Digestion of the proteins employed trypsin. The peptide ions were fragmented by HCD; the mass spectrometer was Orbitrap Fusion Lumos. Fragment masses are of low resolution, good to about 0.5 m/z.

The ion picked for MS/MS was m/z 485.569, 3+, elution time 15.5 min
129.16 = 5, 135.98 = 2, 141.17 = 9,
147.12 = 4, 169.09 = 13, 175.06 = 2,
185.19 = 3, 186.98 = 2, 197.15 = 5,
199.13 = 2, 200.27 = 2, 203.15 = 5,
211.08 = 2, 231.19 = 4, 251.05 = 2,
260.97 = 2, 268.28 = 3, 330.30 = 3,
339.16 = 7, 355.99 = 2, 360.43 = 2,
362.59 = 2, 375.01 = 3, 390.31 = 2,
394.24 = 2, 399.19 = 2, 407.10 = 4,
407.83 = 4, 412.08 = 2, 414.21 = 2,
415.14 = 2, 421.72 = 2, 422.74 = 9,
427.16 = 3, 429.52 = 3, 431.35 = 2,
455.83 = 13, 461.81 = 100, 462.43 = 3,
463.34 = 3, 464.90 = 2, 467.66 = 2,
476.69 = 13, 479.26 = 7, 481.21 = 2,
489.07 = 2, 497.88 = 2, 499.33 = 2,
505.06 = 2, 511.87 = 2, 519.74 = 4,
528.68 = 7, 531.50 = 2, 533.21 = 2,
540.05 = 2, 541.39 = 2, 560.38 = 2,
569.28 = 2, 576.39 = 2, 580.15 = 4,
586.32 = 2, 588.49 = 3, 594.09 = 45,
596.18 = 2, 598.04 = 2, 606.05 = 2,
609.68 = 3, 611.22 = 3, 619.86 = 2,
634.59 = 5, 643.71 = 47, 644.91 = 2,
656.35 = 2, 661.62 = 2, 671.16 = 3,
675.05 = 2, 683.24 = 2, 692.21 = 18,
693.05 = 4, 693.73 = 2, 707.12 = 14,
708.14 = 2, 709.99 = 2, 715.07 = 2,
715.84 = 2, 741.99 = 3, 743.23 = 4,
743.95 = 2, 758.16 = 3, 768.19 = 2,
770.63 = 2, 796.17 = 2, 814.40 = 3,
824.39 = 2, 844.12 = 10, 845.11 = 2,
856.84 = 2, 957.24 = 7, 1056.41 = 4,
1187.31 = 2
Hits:
1. APVMVLHSDDNEK - 99%
Modified residues: none | Share of listed intensity explained: 61%
Annotation: 461.81 [y12+++], 643.71 [y11++], 594.09 [y10++], 692.21 [y12++], 707.12 [y6], 169.09 [b2], 455.83 [y12-H2O+++], 844.12 [y7], 141.17 [a2], 422.74 [y7++], 528.68 [y9++], 479.26 [y8++], 957.24 [y8], 1056.41 [y9], 147.12 [y1], 611.22 [b6], 399.19 [b4], 1187.31 [y10], 845.11 [y7 iso1], 708.14 [y6 iso1]